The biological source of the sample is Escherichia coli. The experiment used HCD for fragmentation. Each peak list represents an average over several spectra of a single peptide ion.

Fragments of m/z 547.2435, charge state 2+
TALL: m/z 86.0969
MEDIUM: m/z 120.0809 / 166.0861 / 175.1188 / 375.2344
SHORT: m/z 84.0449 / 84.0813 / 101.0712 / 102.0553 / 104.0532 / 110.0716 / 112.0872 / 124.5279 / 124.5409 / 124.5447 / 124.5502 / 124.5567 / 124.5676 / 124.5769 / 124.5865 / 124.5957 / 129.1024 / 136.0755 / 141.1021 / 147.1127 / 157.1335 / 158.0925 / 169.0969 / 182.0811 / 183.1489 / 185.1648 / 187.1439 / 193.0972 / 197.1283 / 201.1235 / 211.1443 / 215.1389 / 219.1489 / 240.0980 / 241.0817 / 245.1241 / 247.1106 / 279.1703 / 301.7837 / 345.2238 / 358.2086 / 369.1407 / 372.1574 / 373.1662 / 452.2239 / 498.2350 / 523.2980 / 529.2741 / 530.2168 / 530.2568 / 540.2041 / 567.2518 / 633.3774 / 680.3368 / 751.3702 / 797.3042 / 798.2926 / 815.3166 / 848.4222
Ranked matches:
#1 EEQQDNAIF 90%
Elemental formula: C46H68N12O19
Calculated monoisotopic mass: 1092.4724 Da
Share of listed intensity explained: 44%
Stretches of unproven order: E1-A7
Peaks accounted for: 86.0969 [imm L/I]; 120.0809 [imm F]; 166.0861 [y1]; 84.0449 [imm E-H2O]; 101.0712 [imm Q]; 372.1574 [internal-QQD]; 797.3042 [b7-H2O]; 369.1407 [b3-H2O]; 815.3166 [b7]; 102.0553 [a1]; 241.0817 [b2-H2O]; 373.1662 [internal-QQD isotope]; 798.2926 [b7-NH3]; 279.1703 [y2]